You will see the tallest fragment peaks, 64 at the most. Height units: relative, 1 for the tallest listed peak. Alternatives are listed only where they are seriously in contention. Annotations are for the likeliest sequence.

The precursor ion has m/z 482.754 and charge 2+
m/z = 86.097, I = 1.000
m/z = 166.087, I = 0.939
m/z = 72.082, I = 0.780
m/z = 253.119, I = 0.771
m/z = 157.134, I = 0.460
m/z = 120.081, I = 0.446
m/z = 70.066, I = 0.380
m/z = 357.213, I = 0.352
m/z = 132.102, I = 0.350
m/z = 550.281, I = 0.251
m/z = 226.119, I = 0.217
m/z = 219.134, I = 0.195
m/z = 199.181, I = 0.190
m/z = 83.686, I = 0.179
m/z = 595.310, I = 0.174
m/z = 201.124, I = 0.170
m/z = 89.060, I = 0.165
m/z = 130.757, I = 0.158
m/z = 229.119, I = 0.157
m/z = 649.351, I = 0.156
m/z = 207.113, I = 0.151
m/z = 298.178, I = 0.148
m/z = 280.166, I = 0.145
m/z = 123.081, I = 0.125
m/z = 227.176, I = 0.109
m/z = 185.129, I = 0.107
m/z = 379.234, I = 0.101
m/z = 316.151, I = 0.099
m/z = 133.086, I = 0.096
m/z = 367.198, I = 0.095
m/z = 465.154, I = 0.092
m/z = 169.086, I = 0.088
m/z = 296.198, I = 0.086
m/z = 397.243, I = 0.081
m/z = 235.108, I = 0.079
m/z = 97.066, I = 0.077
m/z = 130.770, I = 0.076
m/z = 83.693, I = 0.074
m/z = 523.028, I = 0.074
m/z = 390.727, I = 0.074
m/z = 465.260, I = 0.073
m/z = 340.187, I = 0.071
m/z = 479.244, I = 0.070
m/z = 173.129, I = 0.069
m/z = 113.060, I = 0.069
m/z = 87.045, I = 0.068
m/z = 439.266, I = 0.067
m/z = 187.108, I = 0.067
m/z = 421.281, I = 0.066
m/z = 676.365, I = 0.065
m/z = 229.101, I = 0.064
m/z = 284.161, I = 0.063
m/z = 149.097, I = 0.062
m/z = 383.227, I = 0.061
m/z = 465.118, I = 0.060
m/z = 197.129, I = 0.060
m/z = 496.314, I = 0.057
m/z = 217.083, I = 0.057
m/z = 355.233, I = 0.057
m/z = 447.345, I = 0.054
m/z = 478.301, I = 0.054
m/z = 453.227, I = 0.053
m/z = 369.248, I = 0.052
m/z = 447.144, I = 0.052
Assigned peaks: 166.087 y1 | 253.119 y2 | 649.351 y6 | 229.119 b2 | 316.151 b3 | 235.108 y2-H2O | 595.310 b6-H2O | 201.124 a2 | 187.108 int(SV) | 217.083 int(ES) | 280.166 int(SPL-H2O) | 298.178 int(SPL) | 397.243 int(PLSV) | 70.066 imm P | 72.082 imm V | 86.097 imm L/I | 120.081 imm F
Ranking: {"VESPLSVSF": 0.65, "another sequence or form": 0.35}
Observed mass: 963.493 Da

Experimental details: This one is from Homo sapiens. Conditions of this sample: material: leukemic blasts; clinical group: acute myeloid leukemia; extract: MHC class I peptides. No protease step here; the peptides were measured undigested. Spectra were acquired on Q Exactive HF.